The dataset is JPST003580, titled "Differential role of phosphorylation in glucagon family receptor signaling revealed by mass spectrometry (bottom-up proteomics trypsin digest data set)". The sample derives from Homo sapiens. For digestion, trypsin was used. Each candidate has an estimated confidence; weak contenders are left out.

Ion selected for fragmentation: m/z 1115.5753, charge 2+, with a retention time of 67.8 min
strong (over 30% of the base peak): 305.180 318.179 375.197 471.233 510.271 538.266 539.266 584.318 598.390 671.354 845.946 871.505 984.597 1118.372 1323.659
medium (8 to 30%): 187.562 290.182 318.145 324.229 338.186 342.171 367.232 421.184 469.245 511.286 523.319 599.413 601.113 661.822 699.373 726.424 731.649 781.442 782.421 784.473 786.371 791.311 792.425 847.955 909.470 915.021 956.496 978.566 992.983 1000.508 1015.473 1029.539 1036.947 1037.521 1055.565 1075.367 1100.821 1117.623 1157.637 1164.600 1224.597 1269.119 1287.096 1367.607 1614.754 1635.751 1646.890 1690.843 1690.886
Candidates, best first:
1. (cam)-VWQISDQTC(cam)AISWPLLQK (90%)
Formula: C101H156N26O29S | Calculated mass: 2229.1252 Da | Precursor error: +4.9 ppm | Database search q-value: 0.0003 | Measured neutral mass: 2229.136 Da | Order not shown by the fragments: W2-Q3, Q7-T8, C9-A10, P14-K18
Annotation: 598.39: y5, 784.47: y6, 871.51: y7, 984.60: y8, 1037.52: y17(2+), 471.23: b3, 584.32: b4, 671.35: b5, 786.37: b6, 1015.47: b8, 1614.75: b13-18, 324.23: int(PLL)